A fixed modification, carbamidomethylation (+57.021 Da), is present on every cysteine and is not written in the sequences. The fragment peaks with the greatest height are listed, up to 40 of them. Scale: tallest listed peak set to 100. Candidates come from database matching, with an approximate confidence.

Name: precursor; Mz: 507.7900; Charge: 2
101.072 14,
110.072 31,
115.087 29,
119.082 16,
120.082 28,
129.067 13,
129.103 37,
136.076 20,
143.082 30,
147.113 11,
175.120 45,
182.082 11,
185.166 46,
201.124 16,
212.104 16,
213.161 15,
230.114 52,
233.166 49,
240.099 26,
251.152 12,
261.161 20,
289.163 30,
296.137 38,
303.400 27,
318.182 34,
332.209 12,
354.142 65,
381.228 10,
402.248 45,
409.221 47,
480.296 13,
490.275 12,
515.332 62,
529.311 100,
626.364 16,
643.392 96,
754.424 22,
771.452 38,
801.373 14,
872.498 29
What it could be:
1) AATQQLLNR - confident, 99%
Mods: none; Theoretical neutral mass: 1013.5618 Da; Error: +3.6 ppm; Share of listed intensity explained: 37%; Cleavages seen: 7 of 8; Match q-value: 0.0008; Termini: one end was not made by the enzyme; Stretches of unproven order: none
Labelled peaks:
101.072,Imm-Q
115.087,a2+
143.082,b2+
175.120,y1+
289.163,y2+
402.248,y3+
515.332,y4+
626.364,y5-NH3+
643.392,y5+
754.424,y6-NH3+
771.452,y6+
872.498,y7+

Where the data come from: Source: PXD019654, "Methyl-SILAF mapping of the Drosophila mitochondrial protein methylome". Species sampled: Drosophila melanogaster. Protease for the digest: trypsin. Fragmentation used: HCD.